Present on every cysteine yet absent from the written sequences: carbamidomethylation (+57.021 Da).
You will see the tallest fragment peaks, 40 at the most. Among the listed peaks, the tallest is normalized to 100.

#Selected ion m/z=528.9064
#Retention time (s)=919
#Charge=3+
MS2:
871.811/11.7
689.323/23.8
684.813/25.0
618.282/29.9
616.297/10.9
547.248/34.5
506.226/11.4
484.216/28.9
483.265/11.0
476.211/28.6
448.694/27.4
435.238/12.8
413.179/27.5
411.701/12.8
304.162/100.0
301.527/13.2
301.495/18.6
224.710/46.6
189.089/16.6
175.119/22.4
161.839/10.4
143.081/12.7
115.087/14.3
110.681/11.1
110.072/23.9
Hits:
  SEHDREAAAAAGDER: 0.99
Elemental formula: C61H97N23O27
Calculated mass: 1583.6924 Da
Neutral mass: 1583.697 Da
Order not fixed by the main ion series: S1-E2, H3-A7, G12-D13
Matched peaks: 175.119 y1; 304.162 y2; 476.211 y4; 547.248 y5; 618.282 y6; 689.323 y7; 684.813 y13++; 413.179 b7++; 448.694 b8++; 484.216 b9++; 189.089 a2; 115.087 internal AA-CO; 143.081 internal AA; 110.072 H immonium

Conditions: Derived from Streptomyces peucetius subsp. caesius. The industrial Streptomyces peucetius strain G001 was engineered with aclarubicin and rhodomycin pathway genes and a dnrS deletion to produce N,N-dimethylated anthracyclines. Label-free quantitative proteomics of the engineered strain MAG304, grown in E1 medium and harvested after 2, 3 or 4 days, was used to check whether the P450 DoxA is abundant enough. Enzymatic digestion was performed using trypsin. Acquisition: HCD on Q Exactive HF.